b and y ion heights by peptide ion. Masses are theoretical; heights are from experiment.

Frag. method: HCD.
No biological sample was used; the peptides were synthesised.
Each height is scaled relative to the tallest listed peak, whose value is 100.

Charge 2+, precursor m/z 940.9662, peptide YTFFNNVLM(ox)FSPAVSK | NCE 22
147.113 6 y_1
234.145 73 y_2
265.118 10 b_2
333.213 14 y_3
404.250 4 y_4
412.187 13 b_3
501.303 84 y_5
559.255 9 b_4
588.335 47 y_6
673.298 13 b_5
735.404 48 y_7
787.341 8 b_6
808.911 44 y_14^2
859.435 4 y_15^2
882.439 54 y_8
886.409 24 b_7
995.523 100 y_9
999.493 9 b_8
1094.591 22 y_10
1146.529 10 b_9
1208.634 32 y_11
1293.597 12 b_10
1322.677 42 y_12
1380.629 14 b_11
1469.746 18 y_13
1548.719 3 b_13
1616.814 7 y_14
1647.788 16 b_14
1734.820 4 b_15

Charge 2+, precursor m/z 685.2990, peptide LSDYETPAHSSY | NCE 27
182.081 8 y_1
201.123 30 b_2
269.113 5 y_2
316.150 42 b_3
356.145 2 y_3
479.214 6 b_4
493.204 30 y_4
527.727 2 y_9^2
564.241 7 y_5
594.762 1 b_11^2
608.256 7 b_5
661.294 100 y_6
709.304 5 b_6
762.342 62 y_7
891.384 30 y_8
1014.453 2 b_9
1054.448 24 y_9
1101.485 1 b_10
1169.475 33 y_10
1188.517 2 b_11
1256.507 29 y_11

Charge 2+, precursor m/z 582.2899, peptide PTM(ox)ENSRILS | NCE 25
106.050 2 y_1
199.108 18 b_2
219.134 6 y_2
346.143 5 b_3
416.685 13 b_7^2
473.227 46 b_8^2
475.186 5 b_4
483.240 6 y_8^2
488.319 2 y_4
529.769 100 b_9^2
533.763 17 y_9^2
575.351 6 y_5
589.229 3 b_5
689.394 12 y_6
818.437 20 y_7
832.362 3 b_7
945.446 7 b_8
965.472 30 y_8
1058.530 2 b_9
1066.520 20 y_9

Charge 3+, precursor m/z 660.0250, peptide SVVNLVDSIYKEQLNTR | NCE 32
175.119 6 y_1
187.108 100 b_2
276.167 6 y_2
286.176 13 b_3
390.210 12 y_3
400.219 8 b_4
444.749 8 y_7^2
503.294 12 y_4
513.303 7 b_5
526.280 16 y_8^2
582.822 5 y_9^2
626.338 31 y_10^2
631.352 24 y_5
683.852 50 y_11^2
733.386 65 y_12^2
738.391 1 b_13^2
760.395 41 y_6
789.928 37 y_13^2
794.933 2 b_14^2
846.949 61 y_14^2
888.490 40 y_7
896.484 55 y_15^2
902.478 4 b_16^2
1051.553 44 y_8
1164.637 7 y_9
1251.669 11 y_10
1366.696 22 y_11
1465.765 7 y_12

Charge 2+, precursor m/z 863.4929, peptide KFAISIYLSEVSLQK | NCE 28
147.113 15 y_1
275.171 27 y_2
276.171 28 b_2
347.208 25 b_3
388.255 14 y_3
460.292 61 b_4
475.287 42 y_4
512.297 7 b_9^2
547.324 22 b_5
574.356 22 y_5
626.353 6 b_11^2
660.408 44 b_6
703.398 12 y_6
790.430 50 y_7
799.445 5 y_14^2
823.471 21 b_7
903.515 39 y_8
936.555 24 b_8
1023.587 9 b_9
1066.578 82 y_9
1152.630 9 b_10
1179.662 34 y_10
1251.698 16 b_11
1266.694 100 y_11
1338.730 9 b_12
1379.778 26 y_12
1450.815 46 y_13
1451.814 41 b_13
1579.873 5 b_14
1597.884 28 y_14

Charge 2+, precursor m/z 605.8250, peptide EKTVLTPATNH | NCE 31
156.077 48 y_1
258.145 33 b_2
270.120 15 y_2
359.193 27 b_3
371.167 11 y_3
442.204 6 y_4
458.261 11 b_4
539.257 100 y_5
541.304 9 y_10^2
571.345 7 b_5
640.305 62 y_6
672.393 10 b_6
753.389 50 y_7
852.457 26 y_8
953.505 47 y_9

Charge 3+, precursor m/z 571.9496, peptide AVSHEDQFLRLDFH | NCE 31
156.077 86 y_1
171.113 31 b_2
258.145 6 b_3
303.145 86 y_2
395.204 7 b_4
418.172 3 y_3
524.246 7 b_5
531.256 6 y_4
538.288 20 y_8^2
592.296 7 b_10^2
595.801 17 y_9^2
639.273 10 b_6
648.838 3 b_11^2
660.323 54 y_10^2
687.357 7 y_5
706.352 90 b_12^2
728.852 40 y_11^2
767.332 4 b_7
772.368 100 y_12^2
779.886 21 b_13^2
800.441 6 y_6
821.902 3 y_13^2
947.510 4 y_7
1075.568 4 y_8
1190.595 7 y_9
1319.638 6 y_10

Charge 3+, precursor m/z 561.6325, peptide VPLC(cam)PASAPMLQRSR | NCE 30
175.119 2 y_1
197.128 8 b_2
310.213 3 b_3
470.243 5 b_4
479.766 1 y_8^2
523.282 3 y_9^2
558.801 5 y_10^2
607.327 100 y_11^2
687.342 56 y_12^2
743.885 40 y_13^2
792.411 16 y_14^2